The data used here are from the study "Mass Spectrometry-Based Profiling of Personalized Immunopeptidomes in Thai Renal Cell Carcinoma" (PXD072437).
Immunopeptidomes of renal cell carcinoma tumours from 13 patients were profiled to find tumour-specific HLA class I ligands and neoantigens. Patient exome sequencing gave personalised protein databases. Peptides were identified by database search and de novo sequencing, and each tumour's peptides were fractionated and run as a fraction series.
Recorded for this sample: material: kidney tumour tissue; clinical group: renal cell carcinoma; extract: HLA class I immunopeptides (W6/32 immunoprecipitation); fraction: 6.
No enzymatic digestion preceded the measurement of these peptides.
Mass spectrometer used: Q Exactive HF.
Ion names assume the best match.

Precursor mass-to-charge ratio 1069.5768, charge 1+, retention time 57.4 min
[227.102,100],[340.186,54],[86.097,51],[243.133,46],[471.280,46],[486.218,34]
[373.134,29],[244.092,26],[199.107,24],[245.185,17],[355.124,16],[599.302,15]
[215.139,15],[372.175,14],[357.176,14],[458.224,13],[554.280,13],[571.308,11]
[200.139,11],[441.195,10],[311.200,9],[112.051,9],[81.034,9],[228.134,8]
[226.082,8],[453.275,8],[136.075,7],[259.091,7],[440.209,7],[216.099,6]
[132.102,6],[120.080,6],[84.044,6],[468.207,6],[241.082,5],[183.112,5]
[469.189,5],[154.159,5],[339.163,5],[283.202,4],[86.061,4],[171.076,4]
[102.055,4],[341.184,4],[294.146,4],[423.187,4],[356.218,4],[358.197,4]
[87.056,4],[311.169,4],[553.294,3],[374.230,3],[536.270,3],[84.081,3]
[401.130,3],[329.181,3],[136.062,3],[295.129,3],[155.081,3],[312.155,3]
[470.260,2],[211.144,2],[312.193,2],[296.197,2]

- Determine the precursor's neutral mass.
  1068.570 Da, which is the difference m/z − 1.00728 multiplied by 1.

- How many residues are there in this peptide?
  9 residues.

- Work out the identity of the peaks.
  immonium E-H2O at 84.04; immonium L/I at 86.10; immonium N at 87.06; immonium E at 102.06; y1 at 132.10; a2 at 215.14; b2 at 243.13; y2 at 245.19; ENI-H2O internal at 339.16; IPE internal at 340.19; EEN-H2O internal at 355.12; y3-H2O at 356.22; ENI internal at 357.18; b3 at 372.18; EEN internal at 373.13; y3 at 374.23; a4 at 458.22; b4-H2O at 468.21; b4-NH3 at 469.19; y4 at 471.28; b4 at 486.22; a5 at 571.31; b5 at 599.30

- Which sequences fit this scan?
  * IEENIPELL 99%

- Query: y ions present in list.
  y1, y2, y3 and y4.